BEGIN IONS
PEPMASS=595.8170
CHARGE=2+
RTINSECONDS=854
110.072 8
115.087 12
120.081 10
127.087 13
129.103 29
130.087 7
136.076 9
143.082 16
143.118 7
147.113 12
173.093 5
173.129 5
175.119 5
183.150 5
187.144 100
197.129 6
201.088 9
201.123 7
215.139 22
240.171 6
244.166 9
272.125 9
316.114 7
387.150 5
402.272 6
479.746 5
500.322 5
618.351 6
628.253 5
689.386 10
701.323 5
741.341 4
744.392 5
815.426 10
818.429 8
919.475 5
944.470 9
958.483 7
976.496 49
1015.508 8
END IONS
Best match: TIGTEASEALAK
Probability correct: 99%
Mods: none; Elemental formula: C50H87N13O20; Monoisotopic mass: 1189.6190 Da; Precursor error: +0.3 ppm; Bonds covered: 7 of 11
Assignments: 147.113 y1, 402.272 y4, 618.351 y6, 689.386 y7, 818.429 y8, 919.475 y9, 976.496 y10, 215.139 b2, 129.103 y1-H2O, 130.087 y1-NH3, 201.123 y2-NH3, 958.483 y10-H2O, 479.746 y10-H2O^2+, 197.129 b2-H2O, 187.144 a2, 244.166 a3, 173.093 internal-EA-CO, 201.088 internal-EA

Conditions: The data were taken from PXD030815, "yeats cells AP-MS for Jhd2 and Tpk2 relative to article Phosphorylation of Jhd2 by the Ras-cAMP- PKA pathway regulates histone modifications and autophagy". This one is from Saccharomyces cerevisiae. Recorded for this sample: material: affinity-purified protein complexes from cell lysate; medium: YPD rich medium; time: grown to OD600 1.0; extract: anti-FLAG or IgG bead affinity purification, on-bead trypsin digest. Proteins were proteolysed with trypsin. The peptide ions were fragmented by HCD; the mass spectrometer was Q Exactive HF.